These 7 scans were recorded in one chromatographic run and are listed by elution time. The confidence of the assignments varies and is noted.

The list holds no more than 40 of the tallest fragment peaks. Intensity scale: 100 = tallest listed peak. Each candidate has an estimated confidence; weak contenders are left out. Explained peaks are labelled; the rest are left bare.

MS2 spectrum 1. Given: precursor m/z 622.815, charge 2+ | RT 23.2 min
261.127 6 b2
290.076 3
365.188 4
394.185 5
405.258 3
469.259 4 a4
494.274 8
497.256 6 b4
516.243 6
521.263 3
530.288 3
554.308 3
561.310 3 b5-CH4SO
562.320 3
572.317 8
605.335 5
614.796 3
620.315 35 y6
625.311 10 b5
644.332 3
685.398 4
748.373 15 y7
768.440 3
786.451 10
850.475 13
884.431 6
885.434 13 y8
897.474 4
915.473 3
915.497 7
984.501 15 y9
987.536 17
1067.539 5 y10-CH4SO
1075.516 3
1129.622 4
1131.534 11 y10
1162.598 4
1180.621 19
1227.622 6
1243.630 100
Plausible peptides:
* IM(ox)VHQPSGGFR [99%]
Explained intensity: 32% | Bonds covered: 5 of 10

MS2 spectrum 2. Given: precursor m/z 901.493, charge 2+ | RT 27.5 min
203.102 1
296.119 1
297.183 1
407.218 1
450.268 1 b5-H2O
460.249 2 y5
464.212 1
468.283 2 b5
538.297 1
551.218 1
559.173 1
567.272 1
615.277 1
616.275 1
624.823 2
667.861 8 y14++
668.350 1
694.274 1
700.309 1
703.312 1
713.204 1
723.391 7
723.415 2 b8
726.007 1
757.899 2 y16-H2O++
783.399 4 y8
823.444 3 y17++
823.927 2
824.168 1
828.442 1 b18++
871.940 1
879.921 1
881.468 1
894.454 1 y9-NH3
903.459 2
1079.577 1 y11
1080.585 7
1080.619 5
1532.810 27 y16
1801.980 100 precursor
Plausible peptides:
* GVIPTPSAPAKPPEAQGGK [90%]
Explained intensity: 76% | Bonds covered: 7 of 18

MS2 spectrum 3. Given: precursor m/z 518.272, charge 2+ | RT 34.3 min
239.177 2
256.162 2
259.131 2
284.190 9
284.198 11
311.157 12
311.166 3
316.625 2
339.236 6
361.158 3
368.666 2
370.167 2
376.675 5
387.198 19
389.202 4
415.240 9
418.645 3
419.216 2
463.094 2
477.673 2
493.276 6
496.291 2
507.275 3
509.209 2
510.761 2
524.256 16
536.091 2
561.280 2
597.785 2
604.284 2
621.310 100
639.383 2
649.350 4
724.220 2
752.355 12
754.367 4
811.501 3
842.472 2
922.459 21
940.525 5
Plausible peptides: not identified

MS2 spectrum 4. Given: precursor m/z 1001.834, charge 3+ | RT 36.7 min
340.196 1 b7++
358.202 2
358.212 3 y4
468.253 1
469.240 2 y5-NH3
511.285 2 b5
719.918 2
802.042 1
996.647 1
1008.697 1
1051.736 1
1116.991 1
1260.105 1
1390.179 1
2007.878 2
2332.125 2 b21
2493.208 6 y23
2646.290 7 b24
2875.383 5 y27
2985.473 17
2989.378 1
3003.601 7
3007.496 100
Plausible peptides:
* KPGEVPAYMSFDEDRPVVNVTSVQPGGK [60%]
* another sequence or form [40%]

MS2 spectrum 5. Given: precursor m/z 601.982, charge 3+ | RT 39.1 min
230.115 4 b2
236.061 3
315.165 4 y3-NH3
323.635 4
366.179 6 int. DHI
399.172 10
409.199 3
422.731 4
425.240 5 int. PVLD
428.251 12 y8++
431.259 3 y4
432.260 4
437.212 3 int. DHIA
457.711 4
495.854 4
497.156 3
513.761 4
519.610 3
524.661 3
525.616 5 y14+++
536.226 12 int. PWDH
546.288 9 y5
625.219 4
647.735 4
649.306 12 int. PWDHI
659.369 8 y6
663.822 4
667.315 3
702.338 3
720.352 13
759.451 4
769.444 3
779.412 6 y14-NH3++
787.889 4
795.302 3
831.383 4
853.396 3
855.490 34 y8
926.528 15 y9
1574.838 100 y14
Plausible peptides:
* TQPWDHIAPVLDVGQK [90%]
Explained intensity: 70% | Bonds covered: 6 of 15

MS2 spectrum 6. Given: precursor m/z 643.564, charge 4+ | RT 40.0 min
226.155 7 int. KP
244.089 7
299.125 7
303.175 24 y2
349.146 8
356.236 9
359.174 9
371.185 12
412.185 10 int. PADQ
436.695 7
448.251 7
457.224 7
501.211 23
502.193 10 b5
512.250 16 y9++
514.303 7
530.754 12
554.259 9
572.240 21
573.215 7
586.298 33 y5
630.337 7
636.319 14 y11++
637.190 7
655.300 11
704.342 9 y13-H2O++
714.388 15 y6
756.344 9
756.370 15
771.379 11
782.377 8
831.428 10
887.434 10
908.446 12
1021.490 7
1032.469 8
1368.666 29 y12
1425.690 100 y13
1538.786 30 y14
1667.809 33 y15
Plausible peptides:
* (pyro)-QGFADAALFEIGPTFHGDKPADQR [90%]
Explained intensity: 55% | Bonds covered: 10 of 23

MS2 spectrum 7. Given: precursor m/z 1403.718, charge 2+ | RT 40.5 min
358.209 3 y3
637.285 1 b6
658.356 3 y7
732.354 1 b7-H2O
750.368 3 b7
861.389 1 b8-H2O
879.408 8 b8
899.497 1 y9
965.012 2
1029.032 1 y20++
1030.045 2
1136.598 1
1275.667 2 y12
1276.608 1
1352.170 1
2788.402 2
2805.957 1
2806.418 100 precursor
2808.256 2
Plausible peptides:
* VDSYATLEPQGITGVNYVQITAGAPNK [90%]
Explained intensity: 90% | Bonds covered: 7 of 26

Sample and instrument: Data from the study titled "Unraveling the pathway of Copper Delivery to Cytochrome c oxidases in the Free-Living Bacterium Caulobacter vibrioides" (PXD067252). Sample species: Caulobacter vibrioides NA1000. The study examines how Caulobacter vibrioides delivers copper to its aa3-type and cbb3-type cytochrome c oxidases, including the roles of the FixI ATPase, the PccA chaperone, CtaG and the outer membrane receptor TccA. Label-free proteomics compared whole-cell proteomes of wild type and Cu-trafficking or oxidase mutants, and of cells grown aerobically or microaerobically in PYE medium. Conditions of this sample: strain: NA1000; material: whole cells. Protease: trypsin. The instrument used was timsTOF Pro.